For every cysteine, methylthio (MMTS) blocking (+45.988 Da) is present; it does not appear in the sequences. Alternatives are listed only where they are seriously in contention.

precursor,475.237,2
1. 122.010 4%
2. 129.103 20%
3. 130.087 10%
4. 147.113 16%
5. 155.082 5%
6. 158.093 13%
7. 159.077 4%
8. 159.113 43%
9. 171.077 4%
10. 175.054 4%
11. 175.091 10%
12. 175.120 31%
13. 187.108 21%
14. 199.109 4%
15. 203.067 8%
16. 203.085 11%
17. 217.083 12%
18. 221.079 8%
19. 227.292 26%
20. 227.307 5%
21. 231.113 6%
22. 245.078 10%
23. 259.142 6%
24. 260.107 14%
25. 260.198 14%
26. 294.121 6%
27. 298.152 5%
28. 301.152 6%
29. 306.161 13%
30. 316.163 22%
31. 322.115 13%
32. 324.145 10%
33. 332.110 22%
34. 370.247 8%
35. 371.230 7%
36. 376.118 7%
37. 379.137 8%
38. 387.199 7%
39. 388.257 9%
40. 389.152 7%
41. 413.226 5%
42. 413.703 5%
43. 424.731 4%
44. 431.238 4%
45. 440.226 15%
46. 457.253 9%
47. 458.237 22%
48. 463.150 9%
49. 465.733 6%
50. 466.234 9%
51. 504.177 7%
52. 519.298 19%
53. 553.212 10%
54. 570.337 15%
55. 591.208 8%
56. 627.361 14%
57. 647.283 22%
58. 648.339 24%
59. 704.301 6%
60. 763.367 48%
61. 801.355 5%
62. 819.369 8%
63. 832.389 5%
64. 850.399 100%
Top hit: VSDEMQLK
Confidence in the match: 0.99
Elemental formula: C39H68N10O15S | Intensity explained: 56% | Backbone bonds with an ion: 7 of 7 | Stretches of unproven order: none
Peak identities:
y7: 850.399
y6: 763.367
a2: 159.113
y5: 648.339
y5-NH3^2+: 316.163
int SDE: 332.110
b2: 187.108
y1-H2O: 129.103
y4: 519.298
y1: 147.113
y2: 260.198
int MQ: 260.107
int DE-CO: 217.083
int DE: 245.078
y1-NH3: 130.087
y3: 388.257
int SDEM: 463.150
parent-H2O^2+: 466.234
int SD: 203.067
y3-H2O: 370.247
int EMQ: 389.152
int DEMQ: 504.177
int DEM: 376.118
y3-NH3: 371.230
y7-H2O: 832.389

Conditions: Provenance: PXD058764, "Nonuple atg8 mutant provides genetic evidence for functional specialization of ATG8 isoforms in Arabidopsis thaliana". Sample species: Arabidopsis thaliana. Sample details: strain: Col-0; material: seedlings, 7-day-old; extract: streptavidin pull-down of biotinylated proteins, on-bead trypsin digest. Protease used: trypsin. Acquisition: HCD on Orbitrap Exploris 480.